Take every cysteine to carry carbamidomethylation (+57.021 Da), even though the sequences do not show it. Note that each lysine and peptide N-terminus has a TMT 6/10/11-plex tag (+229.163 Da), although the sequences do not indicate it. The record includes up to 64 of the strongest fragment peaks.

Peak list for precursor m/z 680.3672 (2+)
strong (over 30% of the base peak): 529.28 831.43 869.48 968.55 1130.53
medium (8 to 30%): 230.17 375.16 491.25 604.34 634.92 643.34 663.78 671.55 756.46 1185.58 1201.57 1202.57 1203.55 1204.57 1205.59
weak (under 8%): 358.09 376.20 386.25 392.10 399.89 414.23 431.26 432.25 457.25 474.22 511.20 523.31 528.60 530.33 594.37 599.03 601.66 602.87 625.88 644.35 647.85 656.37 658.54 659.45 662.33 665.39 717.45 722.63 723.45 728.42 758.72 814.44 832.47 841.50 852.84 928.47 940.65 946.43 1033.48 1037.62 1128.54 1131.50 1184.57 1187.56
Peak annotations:
ion	m/z
y3-NH3	375.16
y3-NH3 iso1	376.20
a2	386.25
y3	392.10
b2	414.23
y4-NH3	474.22
y4	491.25
b3	529.28
b3 iso1	530.33
y5	604.34
b4	643.34
b4 iso1	644.35
p-H2O^2+	671.55
y6	717.45
a5	728.42
b5	756.46
y7-NH3	814.44
y7	831.43
y7 iso1	832.47
a6	841.50
b6	869.48
y8-H2O	928.47
y8	946.43
b7	968.55
y9	1033.48
b8	1128.54
b9	1185.58
Suggested sequence: PSDNLIVCGR (confident, 99%)
Mods: only the fixed ones
Monoisotopic mass: 1358.7179 Da
Bonds covered: 9 of 9
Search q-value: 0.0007
Source protein: Periodic tryptophan protein 1 homolog (PWP1, Q13610)
Residues: 147-156
Neutral mass: 1358.720 Da
Residues the ladder does not order: none

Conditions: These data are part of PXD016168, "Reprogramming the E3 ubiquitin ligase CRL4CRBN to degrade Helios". Source organism: Homo sapiens. Conditions of this sample: run type: fraction series; strain: Jurkat; material: cells; health: T-cell acute lymphoblastic leukemia cell line; time: 4 hours; tmt channels: vehicle (DMSO) x3, ALV1 1 µM, ALV2 1 µM; fraction: 6. Digest: trypsin. Instrument: Orbitrap Fusion Lumos, CID. Fragment masses are of low resolution, good to about 0.5 m/z.